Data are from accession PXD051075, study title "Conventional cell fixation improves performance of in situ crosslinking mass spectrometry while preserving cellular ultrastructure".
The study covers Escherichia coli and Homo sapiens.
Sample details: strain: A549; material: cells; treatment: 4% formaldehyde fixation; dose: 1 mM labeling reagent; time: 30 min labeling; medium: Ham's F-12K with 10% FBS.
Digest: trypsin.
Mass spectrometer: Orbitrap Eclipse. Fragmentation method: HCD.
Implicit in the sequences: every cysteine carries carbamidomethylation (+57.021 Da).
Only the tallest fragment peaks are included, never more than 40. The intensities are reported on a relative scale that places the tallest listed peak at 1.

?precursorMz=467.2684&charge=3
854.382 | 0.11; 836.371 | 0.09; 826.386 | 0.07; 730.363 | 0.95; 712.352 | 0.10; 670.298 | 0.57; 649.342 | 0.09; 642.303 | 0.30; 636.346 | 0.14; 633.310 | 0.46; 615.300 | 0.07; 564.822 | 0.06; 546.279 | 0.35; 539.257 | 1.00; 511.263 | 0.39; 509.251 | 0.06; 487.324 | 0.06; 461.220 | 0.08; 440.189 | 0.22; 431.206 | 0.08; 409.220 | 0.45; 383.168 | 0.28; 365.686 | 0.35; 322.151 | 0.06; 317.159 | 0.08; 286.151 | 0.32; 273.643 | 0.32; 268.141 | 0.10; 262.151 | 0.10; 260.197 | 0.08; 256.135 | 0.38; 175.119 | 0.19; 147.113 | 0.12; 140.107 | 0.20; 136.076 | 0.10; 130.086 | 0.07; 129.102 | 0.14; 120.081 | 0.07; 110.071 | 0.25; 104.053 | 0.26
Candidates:
* SK(+56.03)REQEVNILK 40%
Measured neutral mass: 1398.783 Da
Ions assigned:
ion	m/z
y(1)-H2O	129.102
y(1)	147.113
y(2)	260.197
y(1)-NH3	130.086
y(4)	487.324
y(9)^2	564.822